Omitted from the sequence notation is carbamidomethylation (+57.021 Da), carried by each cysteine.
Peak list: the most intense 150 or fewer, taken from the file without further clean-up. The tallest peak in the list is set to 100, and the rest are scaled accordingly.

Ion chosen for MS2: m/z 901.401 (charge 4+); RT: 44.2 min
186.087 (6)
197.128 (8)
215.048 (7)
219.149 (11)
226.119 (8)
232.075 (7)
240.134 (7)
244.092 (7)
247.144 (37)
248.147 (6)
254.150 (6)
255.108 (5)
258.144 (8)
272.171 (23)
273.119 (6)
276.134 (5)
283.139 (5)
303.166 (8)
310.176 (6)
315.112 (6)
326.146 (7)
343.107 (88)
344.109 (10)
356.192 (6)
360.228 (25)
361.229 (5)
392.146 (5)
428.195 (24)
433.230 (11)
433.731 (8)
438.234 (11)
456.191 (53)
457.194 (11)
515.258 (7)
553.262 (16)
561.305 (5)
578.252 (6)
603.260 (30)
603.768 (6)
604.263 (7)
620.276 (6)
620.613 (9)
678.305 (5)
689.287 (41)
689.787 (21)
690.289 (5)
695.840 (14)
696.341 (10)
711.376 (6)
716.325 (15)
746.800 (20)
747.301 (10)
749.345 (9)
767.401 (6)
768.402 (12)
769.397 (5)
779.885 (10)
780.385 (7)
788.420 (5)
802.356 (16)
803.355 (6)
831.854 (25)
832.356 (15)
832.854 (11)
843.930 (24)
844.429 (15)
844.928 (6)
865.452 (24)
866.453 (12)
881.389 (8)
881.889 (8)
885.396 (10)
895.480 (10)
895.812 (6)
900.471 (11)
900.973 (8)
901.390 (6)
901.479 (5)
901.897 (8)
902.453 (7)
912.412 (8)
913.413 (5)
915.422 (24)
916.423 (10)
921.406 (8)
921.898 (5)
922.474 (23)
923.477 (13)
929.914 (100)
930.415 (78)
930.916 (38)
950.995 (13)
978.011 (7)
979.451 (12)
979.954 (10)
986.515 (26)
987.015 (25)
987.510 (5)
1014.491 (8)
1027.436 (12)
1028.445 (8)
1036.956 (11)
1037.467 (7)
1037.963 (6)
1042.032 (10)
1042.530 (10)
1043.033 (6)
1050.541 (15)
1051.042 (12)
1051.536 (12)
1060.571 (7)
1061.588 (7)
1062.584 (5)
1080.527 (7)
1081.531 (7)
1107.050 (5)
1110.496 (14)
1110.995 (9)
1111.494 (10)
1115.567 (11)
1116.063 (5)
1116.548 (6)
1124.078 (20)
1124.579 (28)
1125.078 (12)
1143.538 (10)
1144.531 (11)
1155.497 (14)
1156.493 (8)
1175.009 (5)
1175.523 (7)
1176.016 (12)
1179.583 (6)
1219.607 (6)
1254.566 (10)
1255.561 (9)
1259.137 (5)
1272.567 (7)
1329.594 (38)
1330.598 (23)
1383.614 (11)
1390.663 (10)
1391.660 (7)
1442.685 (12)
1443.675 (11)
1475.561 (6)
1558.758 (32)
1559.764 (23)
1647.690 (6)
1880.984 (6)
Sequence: KSSPYDAYDQVEFDVPVGIN[Deamidated]GDCYDRYLCR
Estimated confidence: confident, 99%
Lower-ranked matches: nothing close
Formula: C157H228N40O54S2
Cleavages seen: 17 of 29
From protein: NADH-ubiquinone oxidoreductase 49 kDa subunit-like protein (CTHT_0057080, G0SCG0)
Protein's organism: Chaetomium thermophilum
Observed mass: 3601.575 Da
Order not fixed by the main ion series: K1-S3, P4-D6, G18-I19, G21-D22, C23-D25, R26-R30
Fragment matches:
254.150 internal PVG
303.166 b3
392.146 internal EFD
578.252 b10^2
603.260 y8^2
620.276 y15^3
620.613 y15^3 iso1
678.305 b6
689.287 y10^2
689.787 y10^2 iso1
690.289 y10^2 iso2
746.800 y11^2
747.301 y11^2 iso1
749.345 b7
767.401 y5
831.854 y13^2
832.356 y13^2 iso1
832.854 y13^2 iso2
881.389 y14^2
881.889 y14^2 iso1
912.412 b8
913.413 b8 iso1
921.406 b16^2
929.914 y15^2
930.415 y15^2 iso1
930.916 y15^2 iso2
979.451 y16^2
979.954 y16^2 iso1
1027.436 b9
1028.445 b9 iso1
1036.956 y17^2
1037.467 y17^2 iso1
1037.963 y17^2 iso2
1110.496 y18^2
1110.995 y18^2 iso1
1111.494 y18^2 iso2
1155.497 b10
1156.493 b10 iso1
1175.009 y19^2
1254.566 b11
1255.561 b11 iso1
1383.614 b12
1475.561 y11-NH3

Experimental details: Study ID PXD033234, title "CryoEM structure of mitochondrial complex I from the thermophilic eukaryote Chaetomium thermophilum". Sampled organism(s): Thermochaetoides thermophila. Purified complex I reduced with TCEP, alkylated with IAA, digested on S-Trap, C18 desalted; nanoLC on 50 cm C18 column, 45 min gradient, Orbitrap Fusion Lumos data-dependent HCD. Protease: trypsin. Acquisition details: instrument Orbitrap Fusion Lumos, fragmentation HCD.